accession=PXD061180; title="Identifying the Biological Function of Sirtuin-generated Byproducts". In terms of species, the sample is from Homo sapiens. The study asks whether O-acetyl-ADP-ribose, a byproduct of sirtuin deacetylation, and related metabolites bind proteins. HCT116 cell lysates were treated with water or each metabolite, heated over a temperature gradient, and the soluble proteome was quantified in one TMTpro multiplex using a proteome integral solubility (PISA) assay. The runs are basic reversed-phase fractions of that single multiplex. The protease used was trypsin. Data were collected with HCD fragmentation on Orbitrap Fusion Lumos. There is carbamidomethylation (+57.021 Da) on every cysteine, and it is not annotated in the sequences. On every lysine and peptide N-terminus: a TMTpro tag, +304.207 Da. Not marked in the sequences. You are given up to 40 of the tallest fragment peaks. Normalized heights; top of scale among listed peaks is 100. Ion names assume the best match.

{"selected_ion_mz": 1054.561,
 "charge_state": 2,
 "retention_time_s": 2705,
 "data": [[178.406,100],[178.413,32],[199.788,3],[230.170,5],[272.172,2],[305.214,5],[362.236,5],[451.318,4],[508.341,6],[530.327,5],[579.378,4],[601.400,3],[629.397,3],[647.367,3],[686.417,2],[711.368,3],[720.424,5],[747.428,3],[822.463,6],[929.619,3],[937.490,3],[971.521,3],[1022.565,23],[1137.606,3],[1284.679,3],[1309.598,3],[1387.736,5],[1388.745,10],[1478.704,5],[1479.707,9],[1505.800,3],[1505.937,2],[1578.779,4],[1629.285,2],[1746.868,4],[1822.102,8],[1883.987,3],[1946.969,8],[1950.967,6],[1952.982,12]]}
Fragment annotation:
1022.565,precursor-64^2
822.463,y5
508.341,y2
305.214,cleaved tag
579.378,y3
451.318,y1
647.367,b4-64
711.368,b4
971.521,b6
1284.679,y9
1137.606,y8
937.490,y6
Possible peptides:
1) TSAM(ox)LFTVDNEAGK [good, 90%]
Theoretical neutral mass: 2107.1117 Da | Backbone bonds with an ion: 8 of 13 | From protein: Alanine--tRNA ligase, cytoplasmic (AARS1, P49588) | Residues: 885-898 | Organism: Homo sapiens | Precursor neutral mass: 2107.107 Da | Cleavage: one end was not made by the enzyme